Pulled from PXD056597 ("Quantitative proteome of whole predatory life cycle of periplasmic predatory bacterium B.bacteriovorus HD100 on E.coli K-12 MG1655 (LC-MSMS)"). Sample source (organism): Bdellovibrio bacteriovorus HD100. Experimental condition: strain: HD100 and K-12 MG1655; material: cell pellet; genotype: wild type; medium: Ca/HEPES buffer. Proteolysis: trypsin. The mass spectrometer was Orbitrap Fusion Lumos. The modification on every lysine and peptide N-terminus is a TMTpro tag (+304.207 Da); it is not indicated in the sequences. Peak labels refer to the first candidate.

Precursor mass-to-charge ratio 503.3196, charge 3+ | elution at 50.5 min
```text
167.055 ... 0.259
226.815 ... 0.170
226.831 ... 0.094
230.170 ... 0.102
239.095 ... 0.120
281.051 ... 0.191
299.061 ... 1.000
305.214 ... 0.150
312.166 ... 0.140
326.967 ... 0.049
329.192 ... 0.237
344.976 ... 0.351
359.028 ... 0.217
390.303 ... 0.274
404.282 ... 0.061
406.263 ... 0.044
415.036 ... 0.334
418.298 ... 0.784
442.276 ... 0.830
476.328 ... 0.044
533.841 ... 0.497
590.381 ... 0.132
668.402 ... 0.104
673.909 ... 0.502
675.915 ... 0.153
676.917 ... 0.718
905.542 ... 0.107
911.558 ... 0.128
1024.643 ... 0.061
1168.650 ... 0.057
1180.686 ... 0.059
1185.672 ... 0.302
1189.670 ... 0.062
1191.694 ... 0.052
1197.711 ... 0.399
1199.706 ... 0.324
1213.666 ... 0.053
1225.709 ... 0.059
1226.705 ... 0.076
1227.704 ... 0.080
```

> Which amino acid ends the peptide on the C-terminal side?
That is arginine (R).

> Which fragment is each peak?
cleaved tag 305.214 | y3-17 312.166 | y3 329.192 | b1 406.263 | y4 442.276 | b3^2 476.328 | b4^2 533.841 | b5^2 590.381

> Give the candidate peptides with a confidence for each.
#1 TLKDIPGR	very high, 98%

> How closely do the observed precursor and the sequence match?
Error -0.6 ppm vs. calculated m/z 503.3199.

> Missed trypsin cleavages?
Yes; the enzyme missed 1, after K3.